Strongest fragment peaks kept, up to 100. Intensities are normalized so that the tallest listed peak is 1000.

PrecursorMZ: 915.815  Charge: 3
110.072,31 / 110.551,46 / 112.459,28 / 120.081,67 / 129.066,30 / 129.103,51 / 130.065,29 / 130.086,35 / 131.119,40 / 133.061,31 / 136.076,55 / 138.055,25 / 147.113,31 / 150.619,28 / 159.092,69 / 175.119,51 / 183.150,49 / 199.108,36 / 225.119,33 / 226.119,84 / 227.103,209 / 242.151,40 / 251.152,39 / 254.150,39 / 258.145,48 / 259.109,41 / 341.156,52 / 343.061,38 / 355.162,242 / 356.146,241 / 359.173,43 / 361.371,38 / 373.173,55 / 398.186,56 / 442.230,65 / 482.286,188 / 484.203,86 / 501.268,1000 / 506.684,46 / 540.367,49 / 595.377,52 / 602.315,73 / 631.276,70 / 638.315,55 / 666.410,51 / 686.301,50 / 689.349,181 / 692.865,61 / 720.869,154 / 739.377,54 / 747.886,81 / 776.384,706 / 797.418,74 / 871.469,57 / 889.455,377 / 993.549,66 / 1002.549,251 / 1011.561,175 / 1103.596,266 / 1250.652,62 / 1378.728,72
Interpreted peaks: y1 (147.113), y4 (501.268), y5 (602.315), y6 (689.349), y7 (776.384), y9 (1002.549), y10 (1103.596), y12 (1378.728), b2 (129.066), y1-H2O (129.103), y1-NH3 (130.086), y2-H2O (258.145), internal TP (199.108), internal PQ (226.119), internal PE (227.103), internal PQE (355.162), internal PEE (356.146), internal SSTP (373.173), internal PEEQ (484.203), internal PEEQF (631.276), F immonium (120.081)
Best match: AGGVNGLKITTPEEQFTLISSTPQEK
Confidence: probable
Monoisotopic mass: 2744.4232 Da
Intensity explained: 59%
Order not fixed by the main ion series: A1-G2, G3-E14, Q15-F16, P23-E25

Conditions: This one is from Homo sapiens. Peptide fragmentation: HCD.